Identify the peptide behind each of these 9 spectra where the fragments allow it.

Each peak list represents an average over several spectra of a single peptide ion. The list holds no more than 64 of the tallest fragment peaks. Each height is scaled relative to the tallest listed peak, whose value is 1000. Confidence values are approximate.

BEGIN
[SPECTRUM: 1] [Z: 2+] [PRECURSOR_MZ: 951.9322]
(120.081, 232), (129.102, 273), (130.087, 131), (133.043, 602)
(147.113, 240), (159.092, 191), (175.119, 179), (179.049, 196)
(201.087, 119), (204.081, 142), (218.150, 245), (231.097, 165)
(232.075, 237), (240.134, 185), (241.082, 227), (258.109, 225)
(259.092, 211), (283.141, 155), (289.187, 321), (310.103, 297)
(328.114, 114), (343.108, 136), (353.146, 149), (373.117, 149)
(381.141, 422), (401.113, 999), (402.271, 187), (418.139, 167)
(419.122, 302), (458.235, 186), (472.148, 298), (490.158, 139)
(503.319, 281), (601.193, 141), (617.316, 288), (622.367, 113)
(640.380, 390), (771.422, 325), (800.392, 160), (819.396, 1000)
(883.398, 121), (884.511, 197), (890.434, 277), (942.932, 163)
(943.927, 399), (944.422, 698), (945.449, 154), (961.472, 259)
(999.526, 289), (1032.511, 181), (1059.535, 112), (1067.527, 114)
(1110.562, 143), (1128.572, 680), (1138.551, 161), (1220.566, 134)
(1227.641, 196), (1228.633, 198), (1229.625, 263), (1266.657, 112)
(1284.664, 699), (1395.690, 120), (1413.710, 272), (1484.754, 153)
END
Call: EEC(cam)AEGVEDIMHTLAAK 99%
Protein: Zinc uptake regulation protein (zur, P0AC51)
Ions assigned:
y1 147.113
y2 218.150
y3 289.187
y4 402.271
y5 503.319
y6 640.380
y7 771.422
y8 884.511
y9 999.526
y10 1128.572
y11 1227.641
y12 1284.664
y13 1413.710
y14 1484.754
b2 259.092
b3 419.122
b4 490.158
y1-18 129.102
y1-17 130.087
y6-18 622.367
y10-18 1110.562
y12-18 1266.657
y13-18 1395.690
b2-18 241.082
b3-18 401.113
b4-18 472.148
b5-18 601.193
a2 231.097
precursor-18^2 942.932
internal AE 201.087
internal C(cam)A-28 204.081
internal C(cam)A 232.075
internal AEG 258.109
internal C(cam)AEG 418.139
C(cam) immonium 133.043
y11 13C 1228.633
y11 13C2 1229.625

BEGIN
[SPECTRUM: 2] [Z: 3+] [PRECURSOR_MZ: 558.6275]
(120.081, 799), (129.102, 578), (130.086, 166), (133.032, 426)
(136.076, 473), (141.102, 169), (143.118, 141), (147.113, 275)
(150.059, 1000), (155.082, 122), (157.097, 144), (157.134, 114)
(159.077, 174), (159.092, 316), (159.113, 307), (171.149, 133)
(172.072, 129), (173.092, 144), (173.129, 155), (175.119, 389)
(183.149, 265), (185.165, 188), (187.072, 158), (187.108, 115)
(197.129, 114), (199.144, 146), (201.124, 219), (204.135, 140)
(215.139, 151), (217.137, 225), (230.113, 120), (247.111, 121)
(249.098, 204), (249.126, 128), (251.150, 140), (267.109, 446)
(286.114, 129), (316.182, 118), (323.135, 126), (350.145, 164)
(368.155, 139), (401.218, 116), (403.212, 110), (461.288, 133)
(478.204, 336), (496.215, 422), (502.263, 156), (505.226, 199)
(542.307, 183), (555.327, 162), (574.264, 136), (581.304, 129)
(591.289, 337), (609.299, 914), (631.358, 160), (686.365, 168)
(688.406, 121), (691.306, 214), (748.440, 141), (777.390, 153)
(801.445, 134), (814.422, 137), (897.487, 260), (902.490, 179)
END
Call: EHTQLPAPLLHSTVM 99%
Protein: Intermembrane phospholipid transport system ATP-binding protein MlaF (mlaF, P63386)
Ions assigned:
y1 150.059
y2 249.126
y5 574.264
y8 897.487
b2 267.109
b3 368.155
b4 496.215
b5 609.299
b7 777.390
b2-18 249.098
b3-18 350.145
b4-18 478.204
b5-18 591.289
a5 581.304
internal PLLH 461.288

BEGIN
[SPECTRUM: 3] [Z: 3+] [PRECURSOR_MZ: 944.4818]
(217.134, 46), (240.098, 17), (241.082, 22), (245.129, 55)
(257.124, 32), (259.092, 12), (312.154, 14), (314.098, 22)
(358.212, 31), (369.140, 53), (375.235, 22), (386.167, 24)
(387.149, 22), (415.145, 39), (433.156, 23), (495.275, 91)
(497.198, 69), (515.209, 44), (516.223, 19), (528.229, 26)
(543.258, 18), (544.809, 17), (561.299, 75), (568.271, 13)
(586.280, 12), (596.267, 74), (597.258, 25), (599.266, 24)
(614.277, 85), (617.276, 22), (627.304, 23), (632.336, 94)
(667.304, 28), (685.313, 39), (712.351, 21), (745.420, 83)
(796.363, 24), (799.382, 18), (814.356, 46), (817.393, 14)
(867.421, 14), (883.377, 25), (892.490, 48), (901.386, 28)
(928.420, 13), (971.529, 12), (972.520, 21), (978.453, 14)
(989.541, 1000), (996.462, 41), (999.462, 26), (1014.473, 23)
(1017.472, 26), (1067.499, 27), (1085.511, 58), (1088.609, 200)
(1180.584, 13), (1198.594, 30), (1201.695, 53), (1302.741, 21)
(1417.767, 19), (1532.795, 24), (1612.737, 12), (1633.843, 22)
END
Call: EEQQVAESIALTDDTLVPFLAGETVR 99%
Protein: Dihydroorotase (pyrC, P05020)
Ions assigned:
y3 375.235
y5 561.299
y6 632.336
y7 745.420
y8 892.490
y9 989.541
y9^2 495.275
y10 1088.609
y10^2 544.809
y11 1201.695
y12 1302.741
y13 1417.767
y14 1532.795
y15 1633.843
b2 259.092
b3 387.149
b4 515.209
b5 614.277
b6 685.313
b7 814.356
b8 901.386
b9 1014.473
b10 1085.511
b11 1198.594
y3-17 358.212
y9-18 971.529
y9-17 972.520
b2-18 241.082
b3-18 369.140
b4-18 497.198
b5-18 596.267
b6-18 667.304
b8-18 883.377
b9-18 996.462
b10-18 1067.499
b11-18 1180.584
b15-18 1612.737
a5 586.280
internal PF-28 217.134
internal PF 245.129
internal QQ 257.124
internal EQQ 386.167
internal TDDT 433.156

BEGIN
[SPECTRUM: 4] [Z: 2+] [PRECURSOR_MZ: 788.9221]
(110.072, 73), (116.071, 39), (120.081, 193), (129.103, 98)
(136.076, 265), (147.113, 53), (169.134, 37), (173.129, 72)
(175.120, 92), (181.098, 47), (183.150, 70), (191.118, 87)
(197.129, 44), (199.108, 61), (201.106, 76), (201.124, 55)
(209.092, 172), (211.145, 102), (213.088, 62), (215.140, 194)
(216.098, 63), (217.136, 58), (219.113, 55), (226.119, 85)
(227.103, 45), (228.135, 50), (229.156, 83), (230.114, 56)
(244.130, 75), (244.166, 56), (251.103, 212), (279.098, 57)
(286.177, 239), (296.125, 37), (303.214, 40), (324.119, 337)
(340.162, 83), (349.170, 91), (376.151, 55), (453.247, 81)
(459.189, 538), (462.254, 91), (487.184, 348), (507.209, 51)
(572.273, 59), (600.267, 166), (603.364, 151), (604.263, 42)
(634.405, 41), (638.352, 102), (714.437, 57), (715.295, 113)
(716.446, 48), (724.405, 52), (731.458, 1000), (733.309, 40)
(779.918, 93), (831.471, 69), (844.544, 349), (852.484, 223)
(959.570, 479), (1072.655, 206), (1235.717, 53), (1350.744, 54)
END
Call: EPDYLDIPAFLRK 99%
Protein: Cell division protein FtsZ (ftsZ, P0A9A6)
Ions assigned:
y1 147.113
y2 303.214
y5 634.405
y6 731.458
y7 844.544
y8 959.570
y9 1072.655
y10 1235.717
y11 1350.744
y12^2 724.405
b2 227.103
b6 733.309
y1-18 129.103
y6-17 714.437
b2-18 209.092
b3-18 324.119
b4-18 487.184
b5-18 600.267
b6-18 715.295
a2 199.108
precursor-18^2 779.918
internal IP-28 183.150
internal AF-28 191.118
internal IP 211.145
internal PD 213.088
internal AF 219.113
internal DY-28 251.103
internal DY 279.098
internal PDY 376.151
internal DYLD 507.209
internal PDYLD 604.263
F immonium 120.081
Y immonium 136.076

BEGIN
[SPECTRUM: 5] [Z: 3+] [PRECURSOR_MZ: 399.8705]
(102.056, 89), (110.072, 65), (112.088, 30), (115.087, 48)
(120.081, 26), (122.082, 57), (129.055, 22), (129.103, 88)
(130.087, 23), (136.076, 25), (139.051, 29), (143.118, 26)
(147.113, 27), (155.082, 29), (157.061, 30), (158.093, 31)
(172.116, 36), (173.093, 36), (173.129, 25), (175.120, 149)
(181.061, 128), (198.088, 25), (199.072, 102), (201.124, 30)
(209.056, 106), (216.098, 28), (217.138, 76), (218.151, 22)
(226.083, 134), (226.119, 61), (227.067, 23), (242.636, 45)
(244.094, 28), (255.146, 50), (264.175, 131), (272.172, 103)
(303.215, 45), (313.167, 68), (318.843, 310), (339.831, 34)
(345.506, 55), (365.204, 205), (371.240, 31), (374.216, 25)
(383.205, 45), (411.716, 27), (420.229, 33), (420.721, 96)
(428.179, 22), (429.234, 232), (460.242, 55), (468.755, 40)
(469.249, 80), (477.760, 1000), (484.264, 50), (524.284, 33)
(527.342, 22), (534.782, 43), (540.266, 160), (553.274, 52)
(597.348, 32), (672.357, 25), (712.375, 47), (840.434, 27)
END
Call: ENPQSDRVPR 99%
Ions assigned:
y1 175.120
y2 272.172
y3 371.240
y4 527.342
y4^2 264.175
y6^2 365.204
y7^2 429.234
y8^2 477.760
y8^3 318.843
y9^2 534.782
b2 244.094
y1-17 158.093
y2-17 255.146
y6-17 712.375
y7-17 840.434
y7-18^2 420.229
y7-17^2 420.721
y8-18^2 468.755
y8-17^2 469.249
b2-18 226.083
b2-17 227.067
a1 102.056
a2 216.098
internal PQ 226.119
internal PQSD 428.179
R-17 immonium 112.088

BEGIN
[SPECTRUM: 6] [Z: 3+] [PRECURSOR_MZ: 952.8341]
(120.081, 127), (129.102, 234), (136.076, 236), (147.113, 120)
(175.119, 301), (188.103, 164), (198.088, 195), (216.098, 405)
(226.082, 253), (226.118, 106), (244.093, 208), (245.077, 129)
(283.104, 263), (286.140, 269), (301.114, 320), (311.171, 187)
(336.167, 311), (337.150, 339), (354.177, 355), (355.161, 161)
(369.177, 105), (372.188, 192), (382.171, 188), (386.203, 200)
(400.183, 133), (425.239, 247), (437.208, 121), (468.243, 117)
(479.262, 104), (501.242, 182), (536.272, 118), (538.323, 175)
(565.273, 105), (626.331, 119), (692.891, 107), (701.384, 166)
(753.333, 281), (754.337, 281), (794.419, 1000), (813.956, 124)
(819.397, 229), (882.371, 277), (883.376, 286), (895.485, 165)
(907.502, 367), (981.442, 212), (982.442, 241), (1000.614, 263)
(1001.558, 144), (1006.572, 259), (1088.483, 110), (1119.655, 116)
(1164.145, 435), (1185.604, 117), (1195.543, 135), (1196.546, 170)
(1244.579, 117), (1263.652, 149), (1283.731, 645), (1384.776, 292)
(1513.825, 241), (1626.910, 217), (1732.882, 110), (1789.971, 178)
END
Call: EN(deam)GVEPEVVLYLETPADAATLRDLLK 90%
Protein: Uncharacterized protein YfgD (yfgD, P76569)
Ions assigned:
y1 147.113
y9 1000.614
y12 1283.731
y13 1384.776
y13^2 692.891
y14 1513.825
y15 1626.910
y15^2 813.956
y16 1789.971
y16^2 895.485
y18^2 1001.558
y21^2 1164.145
b2 245.077
y1-18 129.102
internal GVE 286.140
internal PADA 355.161
internal PEVV 425.239
internal PEVVL 538.323
internal PEVVLY 701.384
Y immonium 136.076

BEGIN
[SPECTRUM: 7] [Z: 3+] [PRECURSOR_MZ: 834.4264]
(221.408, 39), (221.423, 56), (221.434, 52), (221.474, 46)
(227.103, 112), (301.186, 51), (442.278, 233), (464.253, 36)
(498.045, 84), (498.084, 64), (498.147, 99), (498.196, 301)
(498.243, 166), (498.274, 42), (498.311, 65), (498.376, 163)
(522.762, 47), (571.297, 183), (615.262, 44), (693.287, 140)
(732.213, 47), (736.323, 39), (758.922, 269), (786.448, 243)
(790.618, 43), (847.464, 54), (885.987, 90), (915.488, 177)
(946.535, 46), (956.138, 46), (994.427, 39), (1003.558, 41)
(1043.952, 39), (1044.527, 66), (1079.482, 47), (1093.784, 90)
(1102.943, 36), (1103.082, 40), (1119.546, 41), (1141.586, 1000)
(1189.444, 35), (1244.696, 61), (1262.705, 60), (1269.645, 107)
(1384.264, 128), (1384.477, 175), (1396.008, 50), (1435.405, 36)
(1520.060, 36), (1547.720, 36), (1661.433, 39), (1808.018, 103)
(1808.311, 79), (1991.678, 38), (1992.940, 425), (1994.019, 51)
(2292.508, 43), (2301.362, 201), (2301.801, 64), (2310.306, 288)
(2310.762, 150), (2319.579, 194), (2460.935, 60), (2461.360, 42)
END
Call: EQS(ph)KPVTIVGLQPEEGSSIPGIR 45% / EQSKPVT(ph)IVGLQPEEGSSIPGIR 45%
Positional isomers that this scan does not fully resolve.
Protein: Cysteine synthase B (cysM, P16703)
Ions assigned (top candidate):
y4 442.278
y8 786.448
y9 915.488
y10 1044.527
y11 1141.586
y11^2 571.297
y12 1269.645
b10 1119.546
b12-98 1262.705

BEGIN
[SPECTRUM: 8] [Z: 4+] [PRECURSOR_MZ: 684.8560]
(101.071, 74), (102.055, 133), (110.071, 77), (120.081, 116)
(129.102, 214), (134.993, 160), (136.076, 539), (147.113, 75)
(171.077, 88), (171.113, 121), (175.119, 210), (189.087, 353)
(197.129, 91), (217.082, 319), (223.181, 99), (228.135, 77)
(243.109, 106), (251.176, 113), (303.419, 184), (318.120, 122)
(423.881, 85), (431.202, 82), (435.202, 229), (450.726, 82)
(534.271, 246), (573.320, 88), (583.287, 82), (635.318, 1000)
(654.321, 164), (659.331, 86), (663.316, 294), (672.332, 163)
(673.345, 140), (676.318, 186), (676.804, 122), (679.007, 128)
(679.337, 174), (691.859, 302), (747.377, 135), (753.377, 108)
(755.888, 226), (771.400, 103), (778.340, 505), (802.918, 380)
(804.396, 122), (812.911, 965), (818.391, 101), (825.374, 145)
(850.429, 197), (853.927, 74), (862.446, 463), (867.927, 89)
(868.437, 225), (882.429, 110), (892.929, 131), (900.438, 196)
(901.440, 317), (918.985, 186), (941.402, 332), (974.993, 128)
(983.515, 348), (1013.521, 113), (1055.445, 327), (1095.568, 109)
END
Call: EGKTGQAVELVNQLPQELNDNQRR 90%
Ions assigned:
y1 175.119
y4 573.320
y10^2 635.318
y10^3 423.881
y11^2 691.859
y12^2 755.888
y13^2 812.911
y14^2 862.446
y15^2 918.985
y16^2 983.515
b7 672.332
b8 771.400
b9 900.438
b9^2 450.726
b10 1013.521
y12-17^2 747.377
y13-17^2 804.396
y14-17^2 853.927
y16-17^2 974.993
b6-18 583.287
b7-18 654.321
b9-18 882.429
b11-17 1095.568
a1 102.055
internal AV 171.113
internal LN 228.135
internal NQ 243.109
Q immonium 101.071
b7 13C 673.345

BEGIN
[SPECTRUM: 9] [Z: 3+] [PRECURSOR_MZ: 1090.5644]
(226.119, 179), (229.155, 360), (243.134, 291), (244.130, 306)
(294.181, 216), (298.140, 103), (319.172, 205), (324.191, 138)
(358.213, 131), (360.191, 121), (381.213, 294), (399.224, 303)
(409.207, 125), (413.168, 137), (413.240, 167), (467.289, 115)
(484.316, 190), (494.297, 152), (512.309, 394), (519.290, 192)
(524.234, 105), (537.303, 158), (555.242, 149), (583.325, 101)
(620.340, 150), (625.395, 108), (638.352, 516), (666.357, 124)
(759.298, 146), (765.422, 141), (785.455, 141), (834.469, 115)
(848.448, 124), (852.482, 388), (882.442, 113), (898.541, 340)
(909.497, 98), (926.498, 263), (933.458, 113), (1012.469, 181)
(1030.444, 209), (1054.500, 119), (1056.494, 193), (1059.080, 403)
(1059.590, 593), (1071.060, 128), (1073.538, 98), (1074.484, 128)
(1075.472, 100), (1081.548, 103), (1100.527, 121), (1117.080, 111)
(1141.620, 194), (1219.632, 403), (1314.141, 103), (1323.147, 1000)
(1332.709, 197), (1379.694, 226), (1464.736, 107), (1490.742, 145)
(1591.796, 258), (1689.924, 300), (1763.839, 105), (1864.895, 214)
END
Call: EIVGLLPAEDAALITGDTPGSERDVLIDDFK 99%
Ions assigned:
y2 294.181
y3 409.207
y4 524.234
y13 1490.742
y14 1591.796
y16 1763.839
y17 1864.895
y20^2 1081.548
y21^2 1117.080
y25^2 1323.147
y26^2 1379.694
y28^2 1464.736
b2 243.134
b4 399.224
b5 512.309
b6 625.395
y25-18^2 1314.141
b3-18 324.191
b4-18 381.213
b5-18 494.297
a5 484.316
internal PAE 298.140
internal PAED 413.168
internal PAEDAA 555.242

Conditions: The sample analysed here came from Escherichia coli. Fragmentation type: HCD.